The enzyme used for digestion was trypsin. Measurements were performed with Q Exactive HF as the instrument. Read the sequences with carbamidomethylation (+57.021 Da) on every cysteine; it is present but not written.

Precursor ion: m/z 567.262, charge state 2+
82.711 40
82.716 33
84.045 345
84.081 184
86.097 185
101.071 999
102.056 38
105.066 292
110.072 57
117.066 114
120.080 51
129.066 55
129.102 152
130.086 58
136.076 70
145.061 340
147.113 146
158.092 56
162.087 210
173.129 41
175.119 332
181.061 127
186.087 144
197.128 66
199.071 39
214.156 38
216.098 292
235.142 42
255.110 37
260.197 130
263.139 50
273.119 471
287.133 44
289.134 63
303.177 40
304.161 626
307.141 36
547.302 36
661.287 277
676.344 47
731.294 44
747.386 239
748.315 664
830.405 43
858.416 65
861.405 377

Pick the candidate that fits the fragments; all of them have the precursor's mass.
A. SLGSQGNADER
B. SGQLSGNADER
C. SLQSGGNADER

B - SGQLSGNADER. The counts of b and y ions that match are 3 for A, 7 for B and 3 for C.

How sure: 99%
Annotated peaks:
- 175.12: y(1)
- 304.16: y(2)
- 661.29: y(6)
- 748.32: y(7)
- 861.41: y(8)
- 145.06: b(2)
- 273.12: b(3)
- 158.09: y(1)-NH3
- 287.13: y(2)-NH3
- 731.29: y(7)-NH3
- 255.11: b(3)-H2O
- 117.07: a(2)
- 186.09: int(GQ)
- 84.05: imm(E-H2O)
- 86.10: imm(L/I)
- 101.07: imm(Q)
- 102.06: imm(E)